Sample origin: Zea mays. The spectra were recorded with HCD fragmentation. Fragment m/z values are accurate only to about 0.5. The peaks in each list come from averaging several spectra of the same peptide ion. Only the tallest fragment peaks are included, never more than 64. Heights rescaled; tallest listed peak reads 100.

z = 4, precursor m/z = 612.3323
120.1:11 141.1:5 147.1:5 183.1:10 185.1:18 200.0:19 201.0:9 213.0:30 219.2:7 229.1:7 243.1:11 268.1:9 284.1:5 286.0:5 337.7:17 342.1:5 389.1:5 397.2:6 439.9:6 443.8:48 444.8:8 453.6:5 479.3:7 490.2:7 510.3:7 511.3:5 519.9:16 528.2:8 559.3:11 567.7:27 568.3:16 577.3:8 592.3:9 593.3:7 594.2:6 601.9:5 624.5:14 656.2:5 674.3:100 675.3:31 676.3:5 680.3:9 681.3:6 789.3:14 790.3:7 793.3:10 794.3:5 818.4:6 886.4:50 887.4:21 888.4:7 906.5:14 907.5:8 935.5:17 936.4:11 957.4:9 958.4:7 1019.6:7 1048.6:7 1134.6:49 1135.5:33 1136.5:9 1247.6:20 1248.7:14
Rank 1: AQETIHLLLDLLEAPDPSTLEK - 99%
Share of listed intensity explained: 70%; Bond coverage: 15 of 21; From protein: Sucrose synthase 2 (SUS1, P49036); Protein positions: 252-273; Taxon: Zea mays; Residues whose order the peaks leave open: A1-Q2, E3-H6, L12-E13, L20-E21
Marked peaks:
120.1 11 ?
141.1 5 ?
147.1 5 y(1)
183.1 10 b(2)-NH3
185.1 18 ?
200.0 19 b(2)
201.0 9 ?
213.0 30 ?
219.2 7 ?
229.1 7 ?
243.1 11 ?
268.1 9 ?
284.1 5 ?
286.0 5 ?
337.7 17 y(6)^2
342.1 5 ?
389.1 5 y(3)
397.2 6 b(7)^2
439.9 6 ?
443.8 48 y(8)^2
444.8 8 ?
453.6 5 ?
479.3 7 y(9)^2
490.2 7 y(4)
510.3 7 b(9)^2
511.3 5 ?
519.9 16 ?
528.2 8 ?
559.3 11 ?
567.7 27 b(10)^2
568.3 16 ?
577.3 8 y(5)
592.3 9 ?
593.3 7 ?
594.2 6 ?
601.9 5 ?
624.5 14 b(11)^2
656.2 5 y(6)-H2O
674.3 100 y(6)
675.3 31 y(6) isotope
676.3 5 ?
680.3 9 b(6)
681.3 6 ?
789.3 14 y(7)
790.3 7 y(7) isotope
793.3 10 b(7)
794.3 5 b(7) isotope
818.4 6 y(15)-H2O^2
886.4 50 y(8)
887.4 21 y(8) isotope
888.4 7 ?
906.5 14 b(8)
907.5 8 b(8) isotope
935.5 17 b(17)^2
936.4 11 ?
957.4 9 y(9)
958.4 7 y(9) isotope
1019.6 7 b(9)
1048.6 7 ?
1134.6 49 b(10)
1135.5 33 b(10) isotope
1136.5 9 ?
1247.6 20 b(11)
1248.7 14 b(11) isotope